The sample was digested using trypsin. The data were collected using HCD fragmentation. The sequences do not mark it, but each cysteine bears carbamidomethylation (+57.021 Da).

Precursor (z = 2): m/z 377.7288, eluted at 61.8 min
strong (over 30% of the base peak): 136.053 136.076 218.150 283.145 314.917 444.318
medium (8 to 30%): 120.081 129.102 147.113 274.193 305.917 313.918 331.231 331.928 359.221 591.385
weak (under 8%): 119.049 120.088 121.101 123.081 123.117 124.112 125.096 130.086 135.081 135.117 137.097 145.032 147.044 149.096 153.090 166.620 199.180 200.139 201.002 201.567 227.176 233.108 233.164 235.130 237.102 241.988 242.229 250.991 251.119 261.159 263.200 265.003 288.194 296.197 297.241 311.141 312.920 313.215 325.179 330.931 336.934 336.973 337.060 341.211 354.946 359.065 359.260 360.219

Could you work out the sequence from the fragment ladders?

At charge 2+, a precursor m/z of 377.7288 gives a neutral mass of 753.443 Da.

The y-ion series, read from the C-terminus, with a start of 19.018 (water plus a proton):
y1 147.113: +128.095 = K
y2 218.150: +71.037 = A
y3 331.231: +113.081 = L/I
y4 444.318: +113.087 = L/I
y5 591.385: +147.067 = F
Delta (MH+ - last y): 163.07 = Y

Peptide matched to the spectrum: YFLIAK, computed mass 753.443 Da. These steps cannot tell L from I.

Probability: 0.95
Fragment assignments:
- Y immonium, 136.08
- a2, 283.15
- y2, 218.15
- y4, 444.32
- F immonium, 120.08
- y5, 591.39
- y1-H2O, 129.10
- y1, 147.11
- y3, 331.23
- int(FL), 261.16
- int(LI), 227.18
- y1-NH3, 130.09
- int(FL-CO), 233.16
- int(LI-CO), 199.18
- b2, 311.14
- y5²⁺, 296.20
- y2-H2O, 200.14